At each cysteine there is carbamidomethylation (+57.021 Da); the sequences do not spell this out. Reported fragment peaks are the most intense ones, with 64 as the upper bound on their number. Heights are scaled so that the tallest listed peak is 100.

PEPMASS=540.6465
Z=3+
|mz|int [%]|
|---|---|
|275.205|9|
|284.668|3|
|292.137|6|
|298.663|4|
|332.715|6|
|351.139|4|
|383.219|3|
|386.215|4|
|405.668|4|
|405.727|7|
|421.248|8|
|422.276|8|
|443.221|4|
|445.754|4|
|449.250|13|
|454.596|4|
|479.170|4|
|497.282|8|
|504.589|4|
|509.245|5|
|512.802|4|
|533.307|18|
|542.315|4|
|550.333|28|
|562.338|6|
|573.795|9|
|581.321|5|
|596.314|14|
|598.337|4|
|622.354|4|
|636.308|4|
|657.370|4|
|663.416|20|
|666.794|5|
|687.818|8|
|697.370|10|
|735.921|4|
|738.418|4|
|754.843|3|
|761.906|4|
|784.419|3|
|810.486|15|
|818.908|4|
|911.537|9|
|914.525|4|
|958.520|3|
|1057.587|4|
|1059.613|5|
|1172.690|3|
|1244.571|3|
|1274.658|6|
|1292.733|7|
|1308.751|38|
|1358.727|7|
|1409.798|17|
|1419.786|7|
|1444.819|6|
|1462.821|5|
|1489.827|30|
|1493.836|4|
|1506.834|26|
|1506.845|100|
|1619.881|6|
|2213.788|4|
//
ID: IPTHLFTFIQFKK [near certain]
Molecular formula: C81H122N18O17
Intensity explained: 58%
Bonds covered: 11 of 12
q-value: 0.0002
Protein match: RNA-binding protein Ro60 (RO60, O08848)
Location: 121-133
Species: Mus musculus
Measured neutral mass: 1618.918 Da
Residues whose order the peaks leave open: none
Peak assignments:
y2 275.205
b7^2+ 405.727
y3 422.276
b4 449.250
y4-17 533.307
y4 550.333
b5 562.338
internal-PTHLF 596.314
y5 663.416
internal-PTHLFT 697.370
y6 810.486
y7 911.537
y10 1308.751
y11 1409.798
y12-17 1489.827
y12 1506.845

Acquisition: Source species: Mus musculus. Proteins were subjected to digestion with trypsin. For these measurements the instrument was timsTOF Pro. Fragment m/z values are singly charged equivalents where a charge could be assigned, and as recorded otherwise.